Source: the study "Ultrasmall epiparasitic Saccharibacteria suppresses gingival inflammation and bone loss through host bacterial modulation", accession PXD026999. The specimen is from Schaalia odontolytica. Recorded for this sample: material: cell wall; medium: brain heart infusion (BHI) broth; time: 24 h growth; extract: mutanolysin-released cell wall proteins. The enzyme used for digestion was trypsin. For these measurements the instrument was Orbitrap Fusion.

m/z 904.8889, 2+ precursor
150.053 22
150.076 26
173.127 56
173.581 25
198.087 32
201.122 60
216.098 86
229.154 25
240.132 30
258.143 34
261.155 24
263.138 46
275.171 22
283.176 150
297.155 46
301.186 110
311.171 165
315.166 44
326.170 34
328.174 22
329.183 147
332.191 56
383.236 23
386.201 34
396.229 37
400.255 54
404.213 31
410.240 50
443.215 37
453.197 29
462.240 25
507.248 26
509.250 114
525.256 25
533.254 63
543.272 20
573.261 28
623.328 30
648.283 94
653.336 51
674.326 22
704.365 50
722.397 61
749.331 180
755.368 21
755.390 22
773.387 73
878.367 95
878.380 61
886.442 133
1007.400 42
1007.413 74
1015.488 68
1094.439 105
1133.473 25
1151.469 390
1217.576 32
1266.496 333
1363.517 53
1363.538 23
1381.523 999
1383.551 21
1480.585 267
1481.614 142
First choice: AGSIVDDGSEETDEEQK
Match confidence: 99%
Modifications: none; Calculated monoisotopic mass: 1807.7596 Da; Error: +2.0 ppm; Share of listed intensity explained: 66%; Backbone bonds with an ion: 13 of 16; Protein match: Aspartate-semialdehyde dehydrogenase (asd, A0A6N2RPV9); Location: 213-229; Specificity: one end was not made by the enzyme
Fragment assignments:
150.053 22 unassigned
150.076 26 unassigned
173.127 56 internal SI-CO
173.581 25 unassigned
198.087 32 b3-H2O
201.122 60 internal SI
216.098 86 b3
229.154 25 unassigned
240.132 30 unassigned
258.143 34 y2-NH3
261.155 24 unassigned
263.138 46 unassigned
275.171 22 y2
283.176 150 unassigned
297.155 46 unassigned
301.186 110 a4
311.171 165 b4-H2O
315.166 44 unassigned
326.170 34 unassigned
328.174 22 unassigned
329.183 147 b4
332.191 56 unassigned
383.236 23 unassigned
386.201 34 y3-H2O
396.229 37 unassigned
400.255 54 unassigned
404.213 31 y3
410.240 50 b5-H2O
443.215 37 internal IVDD
453.197 29 unassigned
462.240 25 unassigned
507.248 26 unassigned
509.250 114 unassigned
525.256 25 unassigned
533.254 63 y4
543.272 20 b6
573.261 28 unassigned
623.328 30 unassigned
648.283 94 y5
653.336 51 unassigned
674.326 22 unassigned
704.365 50 unassigned
722.397 61 unassigned
749.331 180 y6
755.368 21 unassigned
755.390 22 unassigned
773.387 73 unassigned
878.367 95 y7
878.380 61 unassigned
886.442 133 unassigned
1007.400 42 unassigned
1007.413 74 y8
1015.488 68 unassigned
1094.439 105 y9
1133.473 25 unassigned
1151.469 390 y10
1217.576 32 unassigned
1266.496 333 y11
1363.517 53 y12-H2O
1363.538 23 unassigned
1381.523 999 y12
1383.551 21 unassigned
1480.585 267 y13
1481.614 142 unassigned